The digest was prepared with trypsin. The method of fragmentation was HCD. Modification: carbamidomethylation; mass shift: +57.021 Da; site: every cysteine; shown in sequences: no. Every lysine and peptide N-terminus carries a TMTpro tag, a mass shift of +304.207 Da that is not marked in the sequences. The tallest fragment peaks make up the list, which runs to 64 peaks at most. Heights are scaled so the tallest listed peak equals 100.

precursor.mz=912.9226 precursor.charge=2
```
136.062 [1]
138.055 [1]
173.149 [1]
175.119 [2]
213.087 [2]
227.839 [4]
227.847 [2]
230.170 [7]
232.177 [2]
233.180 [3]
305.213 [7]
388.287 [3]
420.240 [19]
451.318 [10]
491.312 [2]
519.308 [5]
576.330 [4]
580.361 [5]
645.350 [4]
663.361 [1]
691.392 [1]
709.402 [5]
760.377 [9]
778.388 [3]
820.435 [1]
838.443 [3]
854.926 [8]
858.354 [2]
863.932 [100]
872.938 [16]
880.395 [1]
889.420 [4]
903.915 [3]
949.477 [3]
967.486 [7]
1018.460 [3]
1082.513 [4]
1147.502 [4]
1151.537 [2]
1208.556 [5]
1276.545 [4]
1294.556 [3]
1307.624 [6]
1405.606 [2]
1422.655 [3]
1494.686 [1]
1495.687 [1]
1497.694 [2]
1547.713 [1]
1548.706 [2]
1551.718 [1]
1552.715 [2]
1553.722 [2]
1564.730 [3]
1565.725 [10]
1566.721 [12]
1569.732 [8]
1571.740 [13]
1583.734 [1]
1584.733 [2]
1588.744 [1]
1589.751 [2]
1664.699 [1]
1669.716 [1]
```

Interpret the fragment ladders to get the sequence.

Taking the precursor at m/z 912.9226 with its charge of 2+, we get a neutral mass of 1823.831 Da.

Take water plus a proton (19.018) as the start and read the y series from the C-terminus:
y1 451.318: +432.300 = K(+304.21)
y2 580.361: +129.043 = E
y3 709.402: +129.041 = E
y4 838.443: +129.041 = E
y5 967.486: +129.043 = E
y6 1082.513: +115.027 = D
y? 1405.606: +323.093 = a gap that could be C(+57.02) + Y
From the end of the y ladder to the whole peptide (MH+): 419.23 = D with the terminal +304.21

b series, N-terminal residue first, counted from a proton (1.007):
b1 420.240: +419.233 = D with the terminal +304.21
b2 519.308: +99.068 = V
b3 576.330: +57.022 = G
b? 858.354: +282.024 = an unresolved gap

Joining the ladders at b 576.330 and y 1082.513: 167.00 = S(+79.97)

We match the spectrum to DVGS[+79.9663]DEEEEK, calculated mass 1823.832 Da.

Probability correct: 99%
Interpreted peaks: 305.213 [whole tag] | 420.240 [b1] | 451.318 [y1] | 491.312 [a2] | 519.308 [b2] | 576.330 [b3] | 580.361 [y2] | 645.350 [b4-98] | 691.392 [y3-18] | 709.402 [y3] | 760.377 [b5-98] | 820.435 [y4-18] | 838.443 [y4] | 858.354 [b5] | 863.932 [parent-98^2] | 889.420 [b6-98] | 903.915 [parent-18^2] | 949.477 [y5-18] | 967.486 [y5] | 1018.460 [b7-98] | 1082.513 [y6] | 1147.502 [b8-98] | 1151.537 [y7-98] | 1208.556 [y8-98] | 1276.545 [b9-98] | 1307.624 [y9-98] | 1405.606 [y9]